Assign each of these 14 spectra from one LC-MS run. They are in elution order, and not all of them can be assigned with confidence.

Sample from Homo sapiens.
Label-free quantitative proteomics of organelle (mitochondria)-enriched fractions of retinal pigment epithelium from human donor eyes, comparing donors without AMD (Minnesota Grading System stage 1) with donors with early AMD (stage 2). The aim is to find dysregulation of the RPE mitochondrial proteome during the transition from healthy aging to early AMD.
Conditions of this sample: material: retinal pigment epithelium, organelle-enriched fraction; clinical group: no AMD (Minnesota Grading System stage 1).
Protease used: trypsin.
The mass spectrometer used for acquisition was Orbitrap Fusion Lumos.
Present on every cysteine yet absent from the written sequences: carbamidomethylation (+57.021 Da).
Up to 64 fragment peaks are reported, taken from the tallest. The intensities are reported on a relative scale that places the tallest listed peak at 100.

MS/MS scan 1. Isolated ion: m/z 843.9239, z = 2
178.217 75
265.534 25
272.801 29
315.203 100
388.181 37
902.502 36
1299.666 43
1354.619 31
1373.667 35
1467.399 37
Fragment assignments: y3 at 315.203, b4 at 388.181, y10 at 902.502, y13 at 1299.666, b14-H2O at 1354.619
Call: GKSDPYHATSGALSPAK (tentative)

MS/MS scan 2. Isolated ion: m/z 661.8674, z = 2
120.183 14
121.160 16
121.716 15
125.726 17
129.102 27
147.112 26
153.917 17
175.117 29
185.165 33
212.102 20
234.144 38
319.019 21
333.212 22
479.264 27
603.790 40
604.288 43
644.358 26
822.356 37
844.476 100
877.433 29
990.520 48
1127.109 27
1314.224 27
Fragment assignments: y1-H2O at 129.102, y1 at 147.112, a2 at 185.165, y2 at 234.144, y3 at 333.212, b4 at 479.264, y8 at 844.476, b8 at 877.433, b9 at 990.520
Call: IVEHPSDVIVSK (good)

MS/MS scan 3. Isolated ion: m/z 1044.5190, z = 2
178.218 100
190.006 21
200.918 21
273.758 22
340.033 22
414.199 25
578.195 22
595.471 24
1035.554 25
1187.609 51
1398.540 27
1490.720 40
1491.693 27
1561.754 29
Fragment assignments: b4 at 414.199, y10 at 1187.609, y13 at 1490.720, y14 at 1561.754
Call: GNIELASSEPQHFTTTVTR (tentative)

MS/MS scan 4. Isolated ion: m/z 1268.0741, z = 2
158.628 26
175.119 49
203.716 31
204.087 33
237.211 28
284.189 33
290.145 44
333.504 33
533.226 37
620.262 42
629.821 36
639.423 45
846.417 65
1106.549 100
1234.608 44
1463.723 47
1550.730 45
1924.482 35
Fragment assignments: y1 at 175.119, y2 at 290.145, y5 at 533.226, y6 at 620.262, y8 at 846.417, y10 at 1106.549, y14 at 1463.723, y15 at 1550.730
Call: GVNCIDYYSGGDKPYLISGADDR (good)

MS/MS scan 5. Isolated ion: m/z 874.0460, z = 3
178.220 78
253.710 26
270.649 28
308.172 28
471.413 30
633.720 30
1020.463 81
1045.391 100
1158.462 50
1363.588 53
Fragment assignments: y9 at 1020.463, b10 at 1045.391, b11 at 1158.462, y12 at 1363.588
Call: AMAHESSESDLVDDISQDLDNNSK (tentative)

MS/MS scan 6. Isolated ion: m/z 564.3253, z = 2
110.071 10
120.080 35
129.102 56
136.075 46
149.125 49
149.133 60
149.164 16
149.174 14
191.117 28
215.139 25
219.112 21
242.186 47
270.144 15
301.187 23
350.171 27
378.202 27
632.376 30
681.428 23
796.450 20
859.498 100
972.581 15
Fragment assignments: F immonium at 120.080, y1-H2O at 129.102, a2 at 191.117, b2 at 219.112, y3 at 301.187, y7 at 681.428, y8 at 796.450
Call: AFIDPLGLPGK (good)

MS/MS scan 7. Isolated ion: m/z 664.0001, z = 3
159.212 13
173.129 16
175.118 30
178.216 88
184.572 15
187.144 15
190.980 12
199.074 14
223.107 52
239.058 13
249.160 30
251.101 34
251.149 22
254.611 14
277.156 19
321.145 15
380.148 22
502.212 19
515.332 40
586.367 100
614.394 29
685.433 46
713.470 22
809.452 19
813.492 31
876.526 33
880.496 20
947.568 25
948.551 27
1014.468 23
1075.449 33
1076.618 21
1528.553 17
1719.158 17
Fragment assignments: y1 at 175.118, b5 at 502.212, y4 at 515.332, y5 at 586.367, y6 at 685.433, y7 at 813.492
Call: IGDTDLAGMSSEQVAQVLR (good)

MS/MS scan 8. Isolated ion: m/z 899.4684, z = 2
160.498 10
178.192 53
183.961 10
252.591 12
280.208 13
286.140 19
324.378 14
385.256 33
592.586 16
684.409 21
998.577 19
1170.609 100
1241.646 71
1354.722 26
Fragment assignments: int LGD at 286.140, y3 at 385.256, y6 at 684.409, y9 at 998.577, y11 at 1170.609, y12 at 1241.646, y13 at 1354.722
Call: SALGDLAGDNSLGLEPLR (good)

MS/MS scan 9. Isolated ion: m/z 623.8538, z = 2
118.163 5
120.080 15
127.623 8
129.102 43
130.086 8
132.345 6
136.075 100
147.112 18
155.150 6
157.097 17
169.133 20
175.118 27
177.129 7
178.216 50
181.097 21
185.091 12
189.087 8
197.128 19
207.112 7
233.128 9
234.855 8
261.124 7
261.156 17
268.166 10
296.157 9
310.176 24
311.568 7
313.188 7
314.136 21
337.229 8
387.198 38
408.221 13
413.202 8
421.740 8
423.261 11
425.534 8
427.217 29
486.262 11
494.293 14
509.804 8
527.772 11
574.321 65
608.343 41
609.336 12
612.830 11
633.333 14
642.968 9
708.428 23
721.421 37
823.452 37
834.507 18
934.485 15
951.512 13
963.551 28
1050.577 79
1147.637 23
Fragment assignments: F immonium at 120.080, y1-H2O at 129.102, y1-NH3 at 130.086, y1 at 147.112, a2 at 169.133, b2 at 197.128, y2 at 261.156, y5-NH3 2+ at 296.157, int PSE at 314.136, y3 at 408.221, b4 at 413.202, int PSEL at 427.217, y10 2+ at 574.321, y5 at 608.343, y6 at 721.421, y7 at 834.507, y8 at 963.551, y9 at 1050.577, y10 at 1147.637
Call: VPSELISLFNK (firm)

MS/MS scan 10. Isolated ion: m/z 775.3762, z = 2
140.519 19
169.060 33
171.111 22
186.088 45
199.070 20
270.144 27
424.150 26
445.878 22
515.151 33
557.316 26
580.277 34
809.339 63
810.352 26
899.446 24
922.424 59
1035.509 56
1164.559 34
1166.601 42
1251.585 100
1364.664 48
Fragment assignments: b2-NH3 at 169.060, b2 at 186.088, y4 at 580.277, y6 at 809.339, y7 at 922.424, y8 at 1035.509, y9 at 1164.559, y10 at 1251.585, y11 at 1364.664
Call: GQLSELLNDFEER (firm)

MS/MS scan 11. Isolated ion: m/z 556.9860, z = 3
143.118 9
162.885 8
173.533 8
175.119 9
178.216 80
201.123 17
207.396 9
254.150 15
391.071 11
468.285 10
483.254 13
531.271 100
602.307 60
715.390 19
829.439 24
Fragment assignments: y1 at 175.119, b2 at 201.123, b3-H2O at 254.150, b5-H2O at 468.285, y4 at 531.271, y5 at 602.307, y6 at 715.390, y7 at 829.439
Call: ISALTIAGLNIAPCVR (good)

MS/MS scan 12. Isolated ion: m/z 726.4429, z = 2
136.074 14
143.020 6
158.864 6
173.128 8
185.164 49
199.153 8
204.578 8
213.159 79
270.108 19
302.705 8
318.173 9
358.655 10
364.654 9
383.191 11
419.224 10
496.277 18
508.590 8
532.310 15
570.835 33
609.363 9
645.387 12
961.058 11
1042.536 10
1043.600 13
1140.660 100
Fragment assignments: a2 at 185.164, b2 at 213.159, int PGD at 270.108, y3 at 318.173, int PGDL at 383.191, y4 at 419.224, int PGDLL at 496.277, y5 at 532.310, y11 2+ at 570.835, int PGDLLI at 609.363, y6 at 645.387, y10 at 1043.600, y11 at 1140.660
Call: VLVPGDLLILTGNK (firm)

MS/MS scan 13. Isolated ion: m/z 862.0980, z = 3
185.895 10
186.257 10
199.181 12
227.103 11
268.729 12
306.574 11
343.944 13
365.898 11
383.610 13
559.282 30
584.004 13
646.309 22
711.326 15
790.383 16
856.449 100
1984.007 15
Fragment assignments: a2 at 199.181, int PE at 227.103, y5 at 559.282, y6 at 646.309, y14-NH3 2+ at 711.326, y8 at 856.449
Call: LLPASFPCIFGPGENQPLSPEASR (tentative)

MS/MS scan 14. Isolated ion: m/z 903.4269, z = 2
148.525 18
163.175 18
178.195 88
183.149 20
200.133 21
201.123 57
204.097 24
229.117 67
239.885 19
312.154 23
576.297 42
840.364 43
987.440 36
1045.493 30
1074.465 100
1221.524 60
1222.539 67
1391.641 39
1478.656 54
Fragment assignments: a2 at 201.123, b2 at 229.117, y7 at 840.364, y8 at 987.440, y9 at 1074.465, y10 at 1221.524, y12 at 1391.641, y13 at 1478.656
Call: DLVSGLFSFSSCPFSR (good)